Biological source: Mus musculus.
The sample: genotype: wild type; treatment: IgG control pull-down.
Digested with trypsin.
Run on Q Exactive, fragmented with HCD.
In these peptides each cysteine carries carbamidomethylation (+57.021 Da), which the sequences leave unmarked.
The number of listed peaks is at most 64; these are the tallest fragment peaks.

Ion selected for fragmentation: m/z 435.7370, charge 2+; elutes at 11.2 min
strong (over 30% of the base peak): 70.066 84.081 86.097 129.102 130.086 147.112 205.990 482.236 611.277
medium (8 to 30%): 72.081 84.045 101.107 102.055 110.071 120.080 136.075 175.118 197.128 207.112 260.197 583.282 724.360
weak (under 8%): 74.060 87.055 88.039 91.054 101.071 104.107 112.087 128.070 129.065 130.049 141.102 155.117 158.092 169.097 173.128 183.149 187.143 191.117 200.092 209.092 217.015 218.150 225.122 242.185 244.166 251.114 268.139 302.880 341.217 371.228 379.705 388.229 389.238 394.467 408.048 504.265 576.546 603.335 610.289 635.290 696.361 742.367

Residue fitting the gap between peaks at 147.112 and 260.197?
The residue matching the gap of 113.085 is leucine or isoleucine (L/I), residue mass 113.084.

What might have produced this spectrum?
* [Gln->pyro-Glu]-QRVDELK: firm

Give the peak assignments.
147.112 is y1; 260.197 is y2; 389.238 is y3; 504.265 is y4; 603.335 is y5; 268.139 is b2; 482.236 is b4; 611.277 is b5; 724.360 is b6; 129.102 is y1-H2O; 130.086 is y1-NH3; 242.185 is y2-H2O; 371.228 is y3-H2O; 251.114 is b2-NH3; 84.045 is a1; 583.282 is a5; 696.361 is a6; 72.081 is imm(V); 84.081 is imm(K-NH3); 86.097 is imm(L/I); 88.039 is imm(D); 101.071 is imm(Q); 101.107 is imm(K); 102.055 is imm(E); 112.087 is imm(R-NH3)

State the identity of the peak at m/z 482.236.
The peak at m/z 482.236 is b4: the first 4 residues (QRVD), charge 1+.

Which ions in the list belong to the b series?
b2, b4, b5 and b6.